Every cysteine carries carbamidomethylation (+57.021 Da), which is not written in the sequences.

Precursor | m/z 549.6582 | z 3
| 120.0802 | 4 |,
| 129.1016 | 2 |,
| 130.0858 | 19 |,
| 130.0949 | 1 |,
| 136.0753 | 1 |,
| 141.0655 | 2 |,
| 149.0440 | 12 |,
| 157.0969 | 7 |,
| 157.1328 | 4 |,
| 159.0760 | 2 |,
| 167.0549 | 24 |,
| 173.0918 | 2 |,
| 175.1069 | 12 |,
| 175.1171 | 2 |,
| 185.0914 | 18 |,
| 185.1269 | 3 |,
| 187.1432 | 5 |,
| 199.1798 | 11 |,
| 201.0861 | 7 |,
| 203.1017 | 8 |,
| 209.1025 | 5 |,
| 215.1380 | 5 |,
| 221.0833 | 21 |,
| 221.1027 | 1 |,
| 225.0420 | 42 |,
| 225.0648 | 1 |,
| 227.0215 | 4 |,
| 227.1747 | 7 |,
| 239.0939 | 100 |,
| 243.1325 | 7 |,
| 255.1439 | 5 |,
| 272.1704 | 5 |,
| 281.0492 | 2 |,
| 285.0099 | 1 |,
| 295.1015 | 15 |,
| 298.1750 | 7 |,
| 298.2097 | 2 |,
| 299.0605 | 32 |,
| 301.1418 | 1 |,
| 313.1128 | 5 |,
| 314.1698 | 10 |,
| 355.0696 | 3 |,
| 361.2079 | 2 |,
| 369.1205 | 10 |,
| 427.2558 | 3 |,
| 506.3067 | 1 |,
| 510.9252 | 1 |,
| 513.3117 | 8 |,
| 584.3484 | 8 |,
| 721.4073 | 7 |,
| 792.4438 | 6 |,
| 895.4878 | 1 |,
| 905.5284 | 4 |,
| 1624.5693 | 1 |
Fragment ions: y_1 +R 175.1171 | y_2 +P 272.1704 | y_5 +GAI 513.3117 | y_6 +A 584.3484 | y_7 +H 721.4073 | y_7++ 361.2079 | y_8 +A 792.4438 | y_9 +L 905.5284 | b_2 +TT 203.1017 | y_2-NH3 255.1439 | b_2-H2O 185.0914 | b_3-H2O 298.1750 | a_2 175.1069
Proposed sequence: TTLLEAILAHAGAIPR
Match probability: 99%
Molecular formula: C74H127N21O21
Precursor mass error: +0.7 ppm
Matched intensity: 19%
Cleavages seen: 8 of 15
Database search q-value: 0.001
Order taken from the database: L3-I7, G12-I14

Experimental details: Sample details: organism: bioreactor microbial community (Methylocystis, Pseudoxanthomonas, Meiothermus); treatment: methane with selenate as electron acceptor. For digestion, trypsin was used. Setup: Q Exactive Plus, HCD.